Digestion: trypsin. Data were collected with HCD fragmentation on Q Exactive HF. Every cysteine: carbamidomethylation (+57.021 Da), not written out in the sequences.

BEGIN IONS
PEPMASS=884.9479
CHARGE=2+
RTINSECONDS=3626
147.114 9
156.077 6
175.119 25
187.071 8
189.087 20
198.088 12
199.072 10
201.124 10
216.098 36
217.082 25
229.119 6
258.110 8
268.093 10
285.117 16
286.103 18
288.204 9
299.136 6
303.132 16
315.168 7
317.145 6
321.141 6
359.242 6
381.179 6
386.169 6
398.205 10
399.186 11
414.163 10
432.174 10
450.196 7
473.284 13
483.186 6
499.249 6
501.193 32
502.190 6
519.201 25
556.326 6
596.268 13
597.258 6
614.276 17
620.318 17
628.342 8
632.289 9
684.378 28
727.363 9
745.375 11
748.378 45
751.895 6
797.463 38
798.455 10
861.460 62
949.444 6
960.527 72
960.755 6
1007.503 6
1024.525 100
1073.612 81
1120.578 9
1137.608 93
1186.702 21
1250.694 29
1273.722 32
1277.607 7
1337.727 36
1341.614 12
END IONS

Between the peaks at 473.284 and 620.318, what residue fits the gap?
gap=147.034; residue=methionine (M) with oxidation; residue mass=147.035

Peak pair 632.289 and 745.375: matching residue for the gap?
Observed difference: 113.086. Matching residue: leucine or isoleucine (L/I). Residue mass: 113.084.

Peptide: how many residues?
15 residues.

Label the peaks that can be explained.
y1 +R 175.119 | y2 +L 288.204 | y3 +A 359.242 | y4 +N 473.284 | y5 +M[+15.9949] 620.318 | y6 +Q 748.378 | y7 +L 861.460 | y8 +Y 1024.525 | y9 +L 1137.608 | y10 +I 1250.694 | y11 +S 1337.727 | b2 +DT 217.082 | b4 +SQ 432.174 | b5 +S 519.201 | b6 +I 632.289 | b7 +L 745.375 | y6-CH4SO 684.378 | y7-CH4SO 797.463 | y8-CH4SO 960.527 | y8-NH3 1007.503 | y9-CH4SO 1073.612 | y9-NH3 1120.578 | y10-CH4SO 1186.702 | y11-CH4SO 1273.722 | b2-H2O 199.072 | b3-H2O 286.103 | b4-H2O 414.163 | b5-H2O 501.193 | b6-H2O 614.276 | b7-H2O 727.363 | a2 189.087 | SQ-H2O internal 198.088 | SI internal 201.124 | SQ internal 216.098 | SQS-H2O internal 285.117 | TSQ-H2O internal 299.136 | SQS internal 303.132 | TSQ internal 317.145

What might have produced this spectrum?
DTSQSILYLQM[+15.9949]NALR (very strong)

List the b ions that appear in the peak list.
b2, b4, b5, b6 and b7.

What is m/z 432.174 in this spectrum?
The signal at m/z 432.174 is annotated b4: the first 4 residues (DTSQ), charge 1+.